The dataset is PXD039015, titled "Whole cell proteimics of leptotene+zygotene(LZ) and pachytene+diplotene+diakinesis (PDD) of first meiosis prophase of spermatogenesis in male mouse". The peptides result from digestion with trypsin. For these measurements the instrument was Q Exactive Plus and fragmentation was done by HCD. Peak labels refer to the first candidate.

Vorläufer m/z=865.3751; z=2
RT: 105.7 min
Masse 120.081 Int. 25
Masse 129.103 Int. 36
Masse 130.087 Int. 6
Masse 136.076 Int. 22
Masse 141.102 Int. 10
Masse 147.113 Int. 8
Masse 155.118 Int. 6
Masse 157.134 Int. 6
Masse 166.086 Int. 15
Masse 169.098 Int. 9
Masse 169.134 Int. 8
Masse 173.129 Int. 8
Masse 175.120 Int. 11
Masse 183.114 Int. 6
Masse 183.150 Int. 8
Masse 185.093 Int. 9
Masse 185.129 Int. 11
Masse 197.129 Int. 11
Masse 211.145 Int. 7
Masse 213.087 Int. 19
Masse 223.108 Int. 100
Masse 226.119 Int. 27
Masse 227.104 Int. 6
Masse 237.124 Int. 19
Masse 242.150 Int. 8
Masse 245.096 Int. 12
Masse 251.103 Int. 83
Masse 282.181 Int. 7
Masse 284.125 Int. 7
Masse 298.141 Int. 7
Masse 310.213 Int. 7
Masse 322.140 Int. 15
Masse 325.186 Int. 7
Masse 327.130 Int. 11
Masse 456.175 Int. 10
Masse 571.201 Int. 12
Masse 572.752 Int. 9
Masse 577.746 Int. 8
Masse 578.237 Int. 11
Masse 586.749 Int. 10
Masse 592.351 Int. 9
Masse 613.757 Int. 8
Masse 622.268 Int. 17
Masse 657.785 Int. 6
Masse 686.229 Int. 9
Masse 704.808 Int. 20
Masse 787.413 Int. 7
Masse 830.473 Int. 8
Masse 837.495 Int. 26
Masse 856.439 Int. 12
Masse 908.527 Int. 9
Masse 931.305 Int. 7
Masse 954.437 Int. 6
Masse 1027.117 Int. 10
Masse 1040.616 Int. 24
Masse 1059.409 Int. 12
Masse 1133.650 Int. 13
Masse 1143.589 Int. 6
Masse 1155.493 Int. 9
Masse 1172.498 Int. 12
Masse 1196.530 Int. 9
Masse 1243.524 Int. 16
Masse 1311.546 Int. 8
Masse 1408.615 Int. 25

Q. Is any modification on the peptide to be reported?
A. No, nothing to report.

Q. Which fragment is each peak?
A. Imm-F at 120.081, Imm-Y at 136.076, y1 at 166.086, a2 at 223.108, y2 at 237.124, b2 at 251.103, APD internal at 284.125, b3 at 322.140, PDN internal at 327.130, PDNE internal at 456.175, PDNED internal at 571.201, y5 at 592.351, PDNEDD internal at 686.229, y12++ at 704.808, y10 at 1196.530, y11 at 1311.546, y12 at 1408.615

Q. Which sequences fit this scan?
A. SYAPDNEDDMNKLAF
Confidence: firm
Other possibilities: none

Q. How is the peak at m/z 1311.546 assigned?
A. m/z 1311.546 corresponds to y11, i.e. the last 11 residues (DNEDDMNKLAF), charge 1+.

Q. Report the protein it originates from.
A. Transmembrane 9 superfamily member (Tm9sf5, A2AFI6), residues 135 to 149.

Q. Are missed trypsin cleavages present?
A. Number missed: 1, directly after K12.

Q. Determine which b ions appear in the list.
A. b2 and b3.